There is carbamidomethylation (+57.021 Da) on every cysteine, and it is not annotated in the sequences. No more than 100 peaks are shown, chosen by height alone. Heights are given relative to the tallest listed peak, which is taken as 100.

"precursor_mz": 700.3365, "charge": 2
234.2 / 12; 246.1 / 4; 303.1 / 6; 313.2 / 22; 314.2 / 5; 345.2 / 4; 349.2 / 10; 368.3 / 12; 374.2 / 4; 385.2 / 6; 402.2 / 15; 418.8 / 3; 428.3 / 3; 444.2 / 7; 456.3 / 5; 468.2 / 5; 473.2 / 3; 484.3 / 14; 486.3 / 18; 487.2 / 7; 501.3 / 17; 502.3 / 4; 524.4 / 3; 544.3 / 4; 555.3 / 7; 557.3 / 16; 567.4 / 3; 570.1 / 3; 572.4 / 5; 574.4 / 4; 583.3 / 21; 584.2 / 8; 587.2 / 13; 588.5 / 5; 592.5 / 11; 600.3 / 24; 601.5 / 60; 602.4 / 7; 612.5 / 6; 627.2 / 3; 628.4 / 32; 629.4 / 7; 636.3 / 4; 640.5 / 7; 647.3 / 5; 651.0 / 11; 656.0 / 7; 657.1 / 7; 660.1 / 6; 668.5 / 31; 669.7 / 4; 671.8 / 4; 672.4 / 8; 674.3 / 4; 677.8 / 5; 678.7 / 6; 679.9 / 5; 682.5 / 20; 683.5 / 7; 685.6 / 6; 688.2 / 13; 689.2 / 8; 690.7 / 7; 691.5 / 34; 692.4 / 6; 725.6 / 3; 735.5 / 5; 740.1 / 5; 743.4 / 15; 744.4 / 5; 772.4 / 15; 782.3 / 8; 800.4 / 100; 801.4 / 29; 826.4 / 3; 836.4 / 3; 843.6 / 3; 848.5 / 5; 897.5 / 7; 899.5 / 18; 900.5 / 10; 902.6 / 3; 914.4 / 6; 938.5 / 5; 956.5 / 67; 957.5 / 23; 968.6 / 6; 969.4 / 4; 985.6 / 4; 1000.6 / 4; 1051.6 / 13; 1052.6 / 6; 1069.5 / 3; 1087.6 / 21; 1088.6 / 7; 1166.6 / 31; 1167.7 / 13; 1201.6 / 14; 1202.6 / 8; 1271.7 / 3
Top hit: VVNMGVGDAAHDSK
ID confidence: 99%
Lower-ranked matches: n/a
Modified residues: none | Share of listed intensity explained: 69% | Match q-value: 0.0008 | Protein match: Large ribosomal subunit protein uL5 (rplE, U1ETN9) | Protein positions: 47-60 | Organism: Cutibacterium granulosum | Precursor neutral mass: 1398.658 Da
Fragment ions:
- 234.2: y2
- 313.2: b3
- 349.2: y3
- 444.2: b4
- 468.2: y4-H2O
- 484.3: b5-NH3
- 486.3: y4
- 487.2: y4 iso1
- 501.3: b5
- 502.3: b5 iso1
- 557.3: y5
- 572.4: a6
- 583.3: b6-NH3
- 584.2: b6-NH3 iso1
- 592.5: y12-H2O++
- 600.3: b6
- 601.5: y12++
- 628.4: y6
- 640.5: b7-NH3
- 651.0: y13++
- 691.5: precursor-H2O++
- 743.4: y7
- 772.4: b8
- 782.3: y8-H2O
- 800.4: y8
- 801.4: y8 iso1
- 826.4: b9-NH3
- 897.5: b10-NH3
- 899.5: y9
- 900.5: y9 iso1
- 914.4: b10
- 938.5: y10-H2O
- 956.5: y10
- 957.5: y10 iso1
- 1051.6: b11
- 1052.6: b11 iso1
- 1069.5: y11-H2O
- 1087.6: y11
- 1088.6: y11 iso1
- 1166.6: b12
- 1167.7: b12 iso1
- 1201.6: y12
- 1202.6: y12 iso1

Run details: Taxon: Cutibacterium granulosum DSM 20700. Proteolytic enzyme: trypsin. MS instrument: Orbitrap Fusion Lumos | fragmentation: CID. The fragment scans are low resolution (about ±0.5 m/z).